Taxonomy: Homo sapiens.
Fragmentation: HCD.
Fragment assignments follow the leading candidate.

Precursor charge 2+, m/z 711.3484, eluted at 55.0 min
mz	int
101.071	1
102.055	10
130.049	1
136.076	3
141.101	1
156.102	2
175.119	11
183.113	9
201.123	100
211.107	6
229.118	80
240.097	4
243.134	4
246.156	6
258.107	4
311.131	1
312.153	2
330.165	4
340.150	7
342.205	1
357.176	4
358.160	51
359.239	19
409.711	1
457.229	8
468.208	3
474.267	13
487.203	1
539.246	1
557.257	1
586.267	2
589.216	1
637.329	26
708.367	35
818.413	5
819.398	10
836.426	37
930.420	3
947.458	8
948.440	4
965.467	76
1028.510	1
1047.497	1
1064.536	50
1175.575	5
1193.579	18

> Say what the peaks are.
175.12 y1 +R, 246.16 y2 +A, 359.24 y3 +L, 474.27 y4 +D, 637.33 y5 +Y, 708.37 y6 +A, 836.43 y7 +Q, 965.47 y8 +E, 1064.54 y9 +V, 1193.58 y10 +E, 229.12 b2 +DL, 358.16 b3 +E, 457.23 b4 +V, 586.27 b5 +E, 818.41 y7-H2O, 819.40 y7-NH3, 409.71 y7-H2O++, 947.46 y8-H2O, 1175.58 y10-H2O, 211.11 b2-H2O, 340.15 b3-H2O, 930.42 b8-H2O, 201.12 a2, 330.17 a3, 240.10 int EQ-H2O, 243.13 int LE, 258.11 int EQ, 342.21 int LEV, 357.18 int VEQ, 101.07 imm Q, 102.06 imm E, 136.08 imm Y

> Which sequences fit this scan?
DLEVEQAYDLAR
Match probability: 99%
Also possible: none